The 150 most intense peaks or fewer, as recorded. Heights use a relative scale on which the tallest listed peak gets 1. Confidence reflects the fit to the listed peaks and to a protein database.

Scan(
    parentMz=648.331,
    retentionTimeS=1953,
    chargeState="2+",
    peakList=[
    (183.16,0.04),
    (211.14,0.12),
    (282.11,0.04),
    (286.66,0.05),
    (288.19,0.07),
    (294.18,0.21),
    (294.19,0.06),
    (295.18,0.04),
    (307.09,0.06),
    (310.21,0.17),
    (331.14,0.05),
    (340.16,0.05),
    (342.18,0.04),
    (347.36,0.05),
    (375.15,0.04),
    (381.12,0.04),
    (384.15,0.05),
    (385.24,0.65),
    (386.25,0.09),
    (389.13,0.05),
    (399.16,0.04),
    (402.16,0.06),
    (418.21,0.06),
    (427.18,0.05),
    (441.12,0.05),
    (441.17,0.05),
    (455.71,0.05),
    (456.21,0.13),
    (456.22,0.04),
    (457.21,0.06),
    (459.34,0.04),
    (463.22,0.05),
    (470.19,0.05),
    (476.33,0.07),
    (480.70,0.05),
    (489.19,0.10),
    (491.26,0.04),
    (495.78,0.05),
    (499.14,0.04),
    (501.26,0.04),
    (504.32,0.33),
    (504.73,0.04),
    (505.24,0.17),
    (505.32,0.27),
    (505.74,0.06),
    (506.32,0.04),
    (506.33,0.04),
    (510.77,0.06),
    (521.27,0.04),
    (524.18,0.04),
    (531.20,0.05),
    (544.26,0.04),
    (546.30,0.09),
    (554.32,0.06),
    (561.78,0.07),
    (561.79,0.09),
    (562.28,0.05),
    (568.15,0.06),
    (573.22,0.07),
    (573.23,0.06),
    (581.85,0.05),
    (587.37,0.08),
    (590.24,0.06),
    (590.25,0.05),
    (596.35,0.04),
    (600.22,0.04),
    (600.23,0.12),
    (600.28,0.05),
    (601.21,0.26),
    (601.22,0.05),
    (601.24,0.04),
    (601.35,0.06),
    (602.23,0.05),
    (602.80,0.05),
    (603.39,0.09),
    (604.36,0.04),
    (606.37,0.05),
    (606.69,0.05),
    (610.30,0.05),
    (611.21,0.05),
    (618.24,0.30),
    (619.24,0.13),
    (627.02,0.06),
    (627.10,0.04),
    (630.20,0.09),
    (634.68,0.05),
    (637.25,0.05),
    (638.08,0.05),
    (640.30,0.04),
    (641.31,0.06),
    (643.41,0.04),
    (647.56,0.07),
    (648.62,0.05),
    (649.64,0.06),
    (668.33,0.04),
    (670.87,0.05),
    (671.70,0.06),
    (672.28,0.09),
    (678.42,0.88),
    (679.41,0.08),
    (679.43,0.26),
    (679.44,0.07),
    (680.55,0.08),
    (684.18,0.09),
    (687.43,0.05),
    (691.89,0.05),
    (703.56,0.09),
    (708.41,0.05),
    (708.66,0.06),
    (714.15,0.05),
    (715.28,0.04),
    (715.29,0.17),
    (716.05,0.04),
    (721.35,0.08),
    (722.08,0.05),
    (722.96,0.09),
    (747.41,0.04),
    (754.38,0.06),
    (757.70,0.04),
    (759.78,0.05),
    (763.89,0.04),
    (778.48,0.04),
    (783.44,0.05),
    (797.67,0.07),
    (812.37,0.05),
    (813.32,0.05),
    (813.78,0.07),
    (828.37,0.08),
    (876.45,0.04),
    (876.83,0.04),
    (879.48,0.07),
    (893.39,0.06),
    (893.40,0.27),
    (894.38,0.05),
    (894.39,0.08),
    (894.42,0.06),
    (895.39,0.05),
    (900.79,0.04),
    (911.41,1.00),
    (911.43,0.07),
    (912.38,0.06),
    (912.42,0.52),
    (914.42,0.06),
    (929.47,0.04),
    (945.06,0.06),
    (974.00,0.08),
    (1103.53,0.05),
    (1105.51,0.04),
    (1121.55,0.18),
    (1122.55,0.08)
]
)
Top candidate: SSAENEPPVPLVG
Match probability: 0.99
PTMs: none | Molecular formula: C56H90N14O21 | Share of listed intensity explained: 48% | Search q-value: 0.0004 | From protein: Carbonic anhydrase 3 (Ca3, P16015) | Residues: 230-242 | Observed mass: 1294.647 Da | Residues the ladder does not order: S1-E4, P8-V9, P10-L11, V12-G13
Interpreted peaks:
PL internal	211.14
PPV internal	294.18
PPV internal+i	295.18
VPL internal	310.21
b4	375.15
y4	385.24
y4+i	386.25
SAEN internal	402.16
ENEP internal	470.19
b5	489.19
PPVPL internal	504.32
PVPLV internal	506.33
a6	590.24
b6-H2O	600.23
b6-NH3	601.21
PPVPLV internal	603.39
b6	618.24
b6+i	619.24
y7	678.42
y7+i	679.43
b7	715.29
b9-H2O	893.40
b9-NH3	894.39
b9-NH3+i	895.39
b9	911.41
b9+i	912.42
b11-H2O	1103.53
b11	1121.55
b11+i	1122.55

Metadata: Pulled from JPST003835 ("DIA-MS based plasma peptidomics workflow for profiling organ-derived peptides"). Material from Mus musculus was analysed. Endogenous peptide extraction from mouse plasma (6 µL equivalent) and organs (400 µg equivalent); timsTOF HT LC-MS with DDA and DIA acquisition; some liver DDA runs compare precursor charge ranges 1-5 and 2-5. The sample: material: liver; extract: endogenous peptide extract. The peptides went into the measurement without being digested by a protease. Recorded on timsTOF HT.